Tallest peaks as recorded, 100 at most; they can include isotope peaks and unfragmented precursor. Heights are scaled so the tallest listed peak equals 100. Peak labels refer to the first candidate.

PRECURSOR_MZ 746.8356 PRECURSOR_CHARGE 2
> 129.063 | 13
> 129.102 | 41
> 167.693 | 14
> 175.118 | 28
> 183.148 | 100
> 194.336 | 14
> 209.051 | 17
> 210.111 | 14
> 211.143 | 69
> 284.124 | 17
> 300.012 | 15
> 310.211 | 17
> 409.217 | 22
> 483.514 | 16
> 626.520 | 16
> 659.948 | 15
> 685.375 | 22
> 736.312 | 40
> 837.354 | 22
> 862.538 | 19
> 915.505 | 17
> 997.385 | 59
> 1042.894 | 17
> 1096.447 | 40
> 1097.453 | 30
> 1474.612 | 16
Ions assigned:
* 175.118 = y1 +R
* 409.217 = y3 +AY
* 736.312 = y6 +PDD
* 837.354 = y7 +T
* 997.385 = y8 +C[+57.0215]
* 1096.447 = y9 +V
* 284.124 = b3 +GEP
* 310.211 = int PIV
* 1097.453 = y9 M+1
Top candidate: GEPIVC[+57.0215]TPDDAYR
Posterior probability: 0.90
Chemical formula: C63H97N17O23S; Precursor mass error: -6.5 ppm; Bond coverage: 7 of 12; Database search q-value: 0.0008; Protein's organism: Nitrospira moscoviensis; Observed mass: 1491.657 Da; Order taken from the database: G1-P3, P8-D10, A11-Y12

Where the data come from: Organism: Nitrospira moscoviensis. Sample conditions: run type: fraction series; strain: M-1; genome: NZ_CP011801.1; material: cells; medium: NOB mineral salts medium with nitrite; setting: membrane bioreactor, steady state; extract: soluble protein fraction, high pH reversed-phase fractionated; fraction: high pH fraction 8. The protease here was trypsin. Mass spectrometer: Q Exactive.